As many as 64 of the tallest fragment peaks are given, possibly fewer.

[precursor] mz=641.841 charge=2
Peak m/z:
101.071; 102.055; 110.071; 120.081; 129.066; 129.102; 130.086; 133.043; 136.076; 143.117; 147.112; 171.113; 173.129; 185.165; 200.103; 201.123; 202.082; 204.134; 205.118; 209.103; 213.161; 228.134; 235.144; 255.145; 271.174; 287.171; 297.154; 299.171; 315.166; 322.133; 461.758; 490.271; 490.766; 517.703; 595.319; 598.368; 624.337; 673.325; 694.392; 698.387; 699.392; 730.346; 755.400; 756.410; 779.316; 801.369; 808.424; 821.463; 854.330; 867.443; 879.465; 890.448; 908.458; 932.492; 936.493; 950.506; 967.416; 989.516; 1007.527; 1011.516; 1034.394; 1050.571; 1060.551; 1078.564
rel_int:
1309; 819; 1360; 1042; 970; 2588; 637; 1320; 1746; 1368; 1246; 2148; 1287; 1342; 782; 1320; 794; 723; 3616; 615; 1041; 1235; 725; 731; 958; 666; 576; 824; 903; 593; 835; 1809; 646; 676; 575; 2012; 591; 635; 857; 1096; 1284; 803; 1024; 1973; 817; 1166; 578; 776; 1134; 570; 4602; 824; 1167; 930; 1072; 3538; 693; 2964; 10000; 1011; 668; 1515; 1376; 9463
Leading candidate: SLVGHTVGGAAGAVS (almost certain, 99%)
Modifications: none; Elemental formula: C54H91N17O19; Calculated monoisotopic mass: 1281.6677 Da; Bond coverage: 8 of 14; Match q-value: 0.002; Source protein: Tudor domain-containing protein (NEMVEDRAFT_v1g246510, A7SP53); Location: 3325-3339; Taxon: Nematostella vectensis; Cleavage: one end was not made by the enzyme; Residues the ladder does not order: S1-L2, V3-T6, V14-S15
Peak assignments: 101.07 internal-GA-CO | 110.07 immonium H | 129.07 internal-GA | 143.12 internal-AV-CO | 171.11 internal-AV | 173.13 a2 | 185.17 internal-LV-CO | 200.10 internal-GAA | 201.12 b2 | 205.12 y2 | 213.16 internal-LV | 228.13 internal-GAV | 299.17 internal-AGAV | 315.17 y4-H2O | 595.32 b6 | 694.39 b7 | 808.42 b9 | 879.47 b10 | 908.46 y11-H2O | 932.49 b11-H2O | 950.51 b11 | 989.52 b12-H2O | 1007.53 b12 | 1050.57 a13 | 1060.55 b13-H2O | 1078.56 b13

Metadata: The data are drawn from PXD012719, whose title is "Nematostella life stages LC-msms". The sample analysed here came from Nematostella vectensis. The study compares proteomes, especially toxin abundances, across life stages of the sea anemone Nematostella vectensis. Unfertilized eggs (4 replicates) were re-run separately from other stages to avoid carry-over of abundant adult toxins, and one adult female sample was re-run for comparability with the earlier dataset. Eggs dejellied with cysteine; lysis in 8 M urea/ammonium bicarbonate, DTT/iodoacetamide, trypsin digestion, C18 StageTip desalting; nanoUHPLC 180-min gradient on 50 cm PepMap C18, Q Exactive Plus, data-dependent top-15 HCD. Protein digestion was performed with trypsin. Processing: isotope clusters collapsed and converted to charge 1; other peaks left as measured.